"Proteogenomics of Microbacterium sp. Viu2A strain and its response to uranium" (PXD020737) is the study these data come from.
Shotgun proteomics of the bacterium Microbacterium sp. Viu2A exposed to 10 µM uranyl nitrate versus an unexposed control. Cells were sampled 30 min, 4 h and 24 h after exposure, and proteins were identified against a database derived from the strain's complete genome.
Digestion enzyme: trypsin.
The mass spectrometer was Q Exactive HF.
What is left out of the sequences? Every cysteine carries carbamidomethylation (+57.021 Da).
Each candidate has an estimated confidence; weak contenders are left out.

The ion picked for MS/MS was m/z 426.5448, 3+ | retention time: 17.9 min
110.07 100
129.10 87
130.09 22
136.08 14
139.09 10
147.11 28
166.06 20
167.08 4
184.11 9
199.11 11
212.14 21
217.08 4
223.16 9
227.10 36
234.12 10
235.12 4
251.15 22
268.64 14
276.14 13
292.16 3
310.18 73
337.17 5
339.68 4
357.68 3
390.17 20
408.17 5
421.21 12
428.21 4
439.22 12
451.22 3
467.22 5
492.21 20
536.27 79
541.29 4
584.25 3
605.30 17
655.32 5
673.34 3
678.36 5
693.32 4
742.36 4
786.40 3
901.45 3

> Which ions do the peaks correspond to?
{"147.11": "y1", "310.18": "y2", "439.22": "y3", "536.27": "y4", "268.64": "y4²⁺", "673.34": "y5", "337.17": "y5²⁺", "786.40": "y6", "901.45": "y7", "451.22": "y7²⁺", "276.14": "b2", "492.21": "b4", "605.30": "b5", "742.36": "b6", "129.10": "y1-H2O", "130.09": "y1-NH3", "292.16": "y2-H2O", "421.21": "y3-H2O", "655.32": "y5-H2O", "212.14": "b2-CH4SO", "428.21": "b4-CH4SO", "678.36": "b6-CH4SO", "199.11": "int(PE-CO)", "217.08": "int(TD)", "223.16": "int(IH-CO)", "227.10": "int(PE)", "235.12": "int(HP)", "251.15": "int(IH)", "390.17": "int(PEY)", "110.07": "immonium H", "136.08": "immonium Y"}

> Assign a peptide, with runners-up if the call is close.
M(+15.99)KTDIHPEYK (confidence 0.99)

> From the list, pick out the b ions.
b2, b4, b5 and b6.

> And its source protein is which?
Large ribosomal subunit protein bL31B (rpmE2, A0A4Y4B7S2, Microbacterium maritypicum), residues 1 to 10.

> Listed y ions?
y1, y2, y3, y4, y5, y6 and y7.